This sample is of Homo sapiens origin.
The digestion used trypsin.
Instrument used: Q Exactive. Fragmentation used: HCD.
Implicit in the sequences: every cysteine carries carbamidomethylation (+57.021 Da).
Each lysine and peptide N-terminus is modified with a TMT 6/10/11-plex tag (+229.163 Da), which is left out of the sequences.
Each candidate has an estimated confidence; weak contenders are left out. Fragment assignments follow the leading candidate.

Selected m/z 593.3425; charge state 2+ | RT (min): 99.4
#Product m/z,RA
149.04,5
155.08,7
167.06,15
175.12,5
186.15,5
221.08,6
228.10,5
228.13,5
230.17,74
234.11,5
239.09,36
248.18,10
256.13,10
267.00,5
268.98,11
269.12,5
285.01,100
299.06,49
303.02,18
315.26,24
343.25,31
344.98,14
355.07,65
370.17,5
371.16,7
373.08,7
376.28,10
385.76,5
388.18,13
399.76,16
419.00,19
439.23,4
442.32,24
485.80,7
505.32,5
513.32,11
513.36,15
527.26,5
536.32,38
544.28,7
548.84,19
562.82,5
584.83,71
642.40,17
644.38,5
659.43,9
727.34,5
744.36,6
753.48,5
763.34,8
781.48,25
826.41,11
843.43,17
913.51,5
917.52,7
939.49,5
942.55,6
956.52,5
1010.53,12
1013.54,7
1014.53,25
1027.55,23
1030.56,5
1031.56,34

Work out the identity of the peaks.
230.17 = whole tag, 234.11 = y2, 256.13 = int. PGT, 315.26 = a1, 343.25 = b1, 370.17 = y4-H2O, 371.16 = y4-NH3, 388.18 = y4, 399.76 = b5++, 442.32 = b2, 513.36 = b3, 527.26 = y5-NH3, 544.28 = y5, 584.83 = p-NH3++, 642.40 = b4, 727.34 = y7-NH3, 744.36 = y7, 781.48 = b5-NH3, 826.41 = y8-NH3, 843.43 = y8

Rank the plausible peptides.
* IVAERPGTN: near certain

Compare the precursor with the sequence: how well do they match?
We calculate m/z 593.3431, so the error is -1.0 ppm.

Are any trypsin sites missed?
No missed cleavages.